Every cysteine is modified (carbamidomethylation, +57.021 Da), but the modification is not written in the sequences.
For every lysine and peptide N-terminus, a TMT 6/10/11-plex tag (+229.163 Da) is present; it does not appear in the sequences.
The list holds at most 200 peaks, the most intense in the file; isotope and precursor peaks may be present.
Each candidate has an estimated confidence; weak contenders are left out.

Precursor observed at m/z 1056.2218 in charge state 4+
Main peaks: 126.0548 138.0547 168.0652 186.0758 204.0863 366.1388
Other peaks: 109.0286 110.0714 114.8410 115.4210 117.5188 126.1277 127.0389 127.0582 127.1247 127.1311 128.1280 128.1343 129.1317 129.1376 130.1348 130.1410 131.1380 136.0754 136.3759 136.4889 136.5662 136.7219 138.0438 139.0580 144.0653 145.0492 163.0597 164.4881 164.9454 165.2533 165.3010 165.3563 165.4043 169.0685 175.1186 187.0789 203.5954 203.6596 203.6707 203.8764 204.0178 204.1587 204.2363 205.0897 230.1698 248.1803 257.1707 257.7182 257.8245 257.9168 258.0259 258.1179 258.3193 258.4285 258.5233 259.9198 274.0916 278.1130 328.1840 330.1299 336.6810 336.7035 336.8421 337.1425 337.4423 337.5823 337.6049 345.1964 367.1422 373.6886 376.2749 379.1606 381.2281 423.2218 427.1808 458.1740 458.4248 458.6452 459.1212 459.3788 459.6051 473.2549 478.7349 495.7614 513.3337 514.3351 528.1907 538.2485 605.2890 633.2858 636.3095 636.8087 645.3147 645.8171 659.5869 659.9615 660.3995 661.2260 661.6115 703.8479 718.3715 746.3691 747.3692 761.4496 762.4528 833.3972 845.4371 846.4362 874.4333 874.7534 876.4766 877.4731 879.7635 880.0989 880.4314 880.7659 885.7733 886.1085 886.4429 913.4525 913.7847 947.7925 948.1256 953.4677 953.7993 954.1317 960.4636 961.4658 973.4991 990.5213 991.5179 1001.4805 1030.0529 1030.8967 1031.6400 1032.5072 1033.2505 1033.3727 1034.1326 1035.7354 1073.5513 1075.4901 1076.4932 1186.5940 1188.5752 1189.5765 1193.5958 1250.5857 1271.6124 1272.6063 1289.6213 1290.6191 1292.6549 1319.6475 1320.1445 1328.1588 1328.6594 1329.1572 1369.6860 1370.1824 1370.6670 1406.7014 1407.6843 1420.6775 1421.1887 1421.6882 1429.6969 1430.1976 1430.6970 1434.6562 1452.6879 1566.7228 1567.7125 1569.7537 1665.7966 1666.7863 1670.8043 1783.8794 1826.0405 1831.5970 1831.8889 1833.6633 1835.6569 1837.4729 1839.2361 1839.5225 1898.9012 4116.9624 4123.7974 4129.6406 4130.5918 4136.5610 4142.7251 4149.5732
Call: DQCIVDDITYNVNDTFHK with an N-glycan of about 1566 Da, composition not settled, taking the precursor as the M+1 isotope peak
Estimated probability: 90%
Peak assignments:
138.05  ox HexNAc fragment
204.09  ox HexNAc
168.07  ox HexNAc-2H2O
186.08  ox HexNAc-H2O
366.14  ox HexHexNAc
1075.49  b7
1430.20  Y1^2 isotope
376.27  y1
513.33  y2
1429.70  Y1^2
130.14  reporter
144.07  ox HexNAc fragment
230.17  whole tag
960.46  b6
746.37  b4
139.06  ox HexNAc fragment isotope
1328.66  Y0^2 isotope
845.44  b5
136.08  imm Y
1328.16  Y0^2
953.80  Y1^3 isotope
761.45  y4
633.29  b3
205.09  ox HexNAc isotope
1430.70  Y1^2 2nd isotope
660.40  y3
1188.58  b8
953.47  Y1^3
345.20  b1
886.11  Y0^3 isotope
885.77  Y0^3
1076.49  b7 isotope
169.07  ox HexNAc-2H2O isotope
1289.62  b9
129.14  reporter
127.13  reporter
367.14  ox HexHexNAc isotope
1271.61  b9-18
876.48  y5
130.13  reporter
128.13  reporter
128.13  reporter
257.17  y2^2
1329.16  Y0^2 2nd isotope
127.12  reporter
886.44  Y0^3 2nd isotope
961.47  b6 isotope
126.13  reporter
473.25  b2
990.52  y6
110.07  imm H
129.13  reporter
131.14  reporter
1566.72  b11
381.23  y4^2
1189.58  b8 isotope
1452.69  b10
330.13  int(VDD)
973.50  y6-17
1665.80  b12
514.34  y2 isotope
1290.62  b9 isotope
747.37  b4 isotope
187.08  ox HexNAc-H2O isotope
762.45  y4 isotope
718.37  a4
1272.61  b9-18 isotope
379.16  int(TYN)
954.13  Y1^3 2nd isotope
1666.79  b12 isotope
846.44  b5 isotope
991.52  y6 isotope
877.47  y5 isotope
328.18  int(IVD)
278.11  int(YN)

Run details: Species: Mus musculus. The sample: material: primary lung fibroblasts; tmt channels: control, hypoosmotic, hyperosmotic, low temperature, high temperature (duplicates) mixed in one run. Digested with trypsin. Spectra were acquired by HCD fragmentation; the instrument was Q Exactive.